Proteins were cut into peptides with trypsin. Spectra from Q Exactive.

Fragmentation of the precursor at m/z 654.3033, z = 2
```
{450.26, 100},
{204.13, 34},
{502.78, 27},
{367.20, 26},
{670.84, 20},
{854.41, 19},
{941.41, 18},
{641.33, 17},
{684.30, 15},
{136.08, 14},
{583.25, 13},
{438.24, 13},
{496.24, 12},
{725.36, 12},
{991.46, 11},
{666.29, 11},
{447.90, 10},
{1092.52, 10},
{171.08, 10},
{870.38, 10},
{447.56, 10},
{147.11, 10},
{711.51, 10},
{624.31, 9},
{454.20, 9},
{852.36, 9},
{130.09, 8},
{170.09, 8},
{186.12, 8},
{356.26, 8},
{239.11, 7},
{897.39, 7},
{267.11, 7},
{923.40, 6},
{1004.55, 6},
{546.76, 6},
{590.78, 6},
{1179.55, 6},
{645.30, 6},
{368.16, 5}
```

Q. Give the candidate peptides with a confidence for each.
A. [Carbamidomethyl]-ASTHETWAYGK (highly likely, 90%)

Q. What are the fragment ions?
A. 147.11 y1; 204.13 y2; 367.20 y3; 438.24 y4; 624.31 y5; 725.36 y6; 854.41 y7; 991.46 y8; 496.24 y8++; 1092.52 y9; 546.76 y9++; 1179.55 y10; 454.20 b4; 583.25 b5; 684.30 b6; 870.38 b7; 941.41 b8; 130.09 y1-NH3; 186.12 y2-H2O; 666.29 b6-H2O; 852.36 b7-H2O; 923.40 b8-H2O; 645.30 precursor-H2O++; 239.11 int(TH); 267.11 int(HE); 368.16 int(THE); 136.08 Imm-Y

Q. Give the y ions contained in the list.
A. y1, y2, y3, y4, y5, y6, y7, y8, y9 and y10.